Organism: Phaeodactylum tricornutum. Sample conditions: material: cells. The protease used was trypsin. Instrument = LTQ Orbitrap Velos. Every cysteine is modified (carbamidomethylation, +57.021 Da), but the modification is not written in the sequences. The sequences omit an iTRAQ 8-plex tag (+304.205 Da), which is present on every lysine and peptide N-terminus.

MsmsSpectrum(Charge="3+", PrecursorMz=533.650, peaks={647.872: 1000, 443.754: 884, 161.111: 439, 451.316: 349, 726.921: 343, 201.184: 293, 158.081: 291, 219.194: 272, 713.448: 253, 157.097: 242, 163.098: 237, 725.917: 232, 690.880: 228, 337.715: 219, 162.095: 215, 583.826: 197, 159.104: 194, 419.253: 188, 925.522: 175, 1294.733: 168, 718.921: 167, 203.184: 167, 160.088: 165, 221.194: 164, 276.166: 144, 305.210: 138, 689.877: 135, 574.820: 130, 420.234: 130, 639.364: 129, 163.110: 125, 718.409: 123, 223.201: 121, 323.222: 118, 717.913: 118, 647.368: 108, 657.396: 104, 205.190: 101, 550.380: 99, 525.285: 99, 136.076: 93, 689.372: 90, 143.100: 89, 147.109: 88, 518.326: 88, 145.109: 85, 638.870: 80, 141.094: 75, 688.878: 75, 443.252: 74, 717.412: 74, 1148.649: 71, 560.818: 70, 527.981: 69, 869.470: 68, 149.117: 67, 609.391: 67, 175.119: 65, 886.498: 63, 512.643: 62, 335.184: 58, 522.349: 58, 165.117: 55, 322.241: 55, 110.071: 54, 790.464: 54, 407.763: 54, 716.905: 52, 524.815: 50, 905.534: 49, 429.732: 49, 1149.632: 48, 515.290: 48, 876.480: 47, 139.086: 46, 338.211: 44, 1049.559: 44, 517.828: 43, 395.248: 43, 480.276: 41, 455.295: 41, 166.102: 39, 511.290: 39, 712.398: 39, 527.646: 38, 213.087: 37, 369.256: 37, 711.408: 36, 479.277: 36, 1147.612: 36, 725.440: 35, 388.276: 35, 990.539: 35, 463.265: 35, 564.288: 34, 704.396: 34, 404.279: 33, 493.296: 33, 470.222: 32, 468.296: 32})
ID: NVRPDYVK (near certain, 99%)
Modifications: only the fixed ones
Chemical formula: C58[13C]14H119N19[15N]2O19
Calculated monoisotopic mass: 1597.9401 Da
Share of listed intensity explained: 26%
Bonds covered: 6 of 7
Protein match: Superoxide dismutase (mnsod, D7F7Y5)
Residues: 189-196
Stretches of unproven order: P4-D5
Explained peaks: 443.754: b(5)^2+; 451.316: y(1); 713.448: y(3); 337.715: b(3)^2+; 419.253: b(1); 925.522: y(5); 305.210: tag ion; 574.820: b(7)^2+; 657.396: b(3)-NH3; 550.380: y(2); 525.285: b(6)^2+; 136.076: imm. Y; 518.326: b(2); 527.981: precursor-NH3^3+; 869.470: b(5)-NH3; 886.498: b(5); 1049.559: b(6); 527.646: precursor-H2O^3+; 463.265: y(5)^2+